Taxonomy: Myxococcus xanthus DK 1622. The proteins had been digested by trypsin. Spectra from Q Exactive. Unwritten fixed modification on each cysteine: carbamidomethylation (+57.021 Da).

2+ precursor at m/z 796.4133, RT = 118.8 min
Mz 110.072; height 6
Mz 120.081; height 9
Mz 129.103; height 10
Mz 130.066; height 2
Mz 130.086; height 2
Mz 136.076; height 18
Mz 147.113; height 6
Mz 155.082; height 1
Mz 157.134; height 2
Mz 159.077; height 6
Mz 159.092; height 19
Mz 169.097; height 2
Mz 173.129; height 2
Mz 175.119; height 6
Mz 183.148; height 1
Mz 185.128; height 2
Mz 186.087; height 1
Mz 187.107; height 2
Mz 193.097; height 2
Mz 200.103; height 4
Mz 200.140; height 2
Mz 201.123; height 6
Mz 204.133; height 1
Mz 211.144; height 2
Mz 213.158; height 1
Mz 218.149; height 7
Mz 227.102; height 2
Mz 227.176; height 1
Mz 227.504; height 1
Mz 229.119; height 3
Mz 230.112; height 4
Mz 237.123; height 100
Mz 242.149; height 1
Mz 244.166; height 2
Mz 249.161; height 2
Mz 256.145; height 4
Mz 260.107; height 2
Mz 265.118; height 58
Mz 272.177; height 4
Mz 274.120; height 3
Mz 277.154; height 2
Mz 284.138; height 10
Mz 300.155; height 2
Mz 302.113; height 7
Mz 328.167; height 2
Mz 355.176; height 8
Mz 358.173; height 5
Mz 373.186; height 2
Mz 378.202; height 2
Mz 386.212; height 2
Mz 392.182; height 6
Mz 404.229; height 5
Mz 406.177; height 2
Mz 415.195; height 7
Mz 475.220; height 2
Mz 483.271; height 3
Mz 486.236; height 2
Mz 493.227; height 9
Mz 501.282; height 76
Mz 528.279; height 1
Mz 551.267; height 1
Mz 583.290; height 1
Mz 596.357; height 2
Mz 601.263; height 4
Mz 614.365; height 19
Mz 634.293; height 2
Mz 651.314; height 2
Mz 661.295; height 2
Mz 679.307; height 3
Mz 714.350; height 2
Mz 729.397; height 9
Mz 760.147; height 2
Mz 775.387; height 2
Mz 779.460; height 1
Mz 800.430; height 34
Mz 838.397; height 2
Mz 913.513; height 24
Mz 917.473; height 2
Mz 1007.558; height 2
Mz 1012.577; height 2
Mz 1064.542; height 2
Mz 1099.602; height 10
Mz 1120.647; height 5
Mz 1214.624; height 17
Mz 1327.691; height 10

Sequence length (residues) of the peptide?
A total of 13 residues.

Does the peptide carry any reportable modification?
Nope.

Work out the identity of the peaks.
237.123 a2
501.282 y4
265.118 b2
800.430 y7
913.513 y8
614.365 y5
159.092 imm W
136.076 imm Y
1214.624 y10
284.138 int. PW
1099.602 y9
1327.691 y11
129.103 y1-H2O
729.397 y6
493.227 b4
355.176 int. PWA
218.149 y2
415.195 int. LDW
302.113 int. DW
147.113 y1
392.182 int. YLD
201.123 y2-NH3
404.229 y3
256.145 int. PW-CO
483.271 y4-H2O
229.119 int. LD
274.120 int. DW-CO
679.307 b5
661.295 b5-H2O
130.086 y1-NH3
157.134 int. IA-CO
651.314 a5
277.154 int. YL
300.155 int. IAD
200.140 y2-H2O
249.161 int. YL-CO
185.128 int. IA
378.202 b3
211.144 int. LP
486.236 int. DWIA
475.220 b4-H2O
528.279 int. LDWI
183.148 int. LP-CO

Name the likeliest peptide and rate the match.
1. TYLDWIADLPWAK (high, 99%)

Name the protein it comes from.
Lon protease 2 (lon2, P36774), residues 316 to 328; it is shared, with other genes numbering 1.

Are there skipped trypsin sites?
The peptide contains none.

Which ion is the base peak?
Assignment for m/z 237.123: a2, i.e. the first 2 residues (TY), charge 1+, minus CO.

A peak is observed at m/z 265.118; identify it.
m/z 265.118, ion b2, the first 2 residues (TY), charge 1+.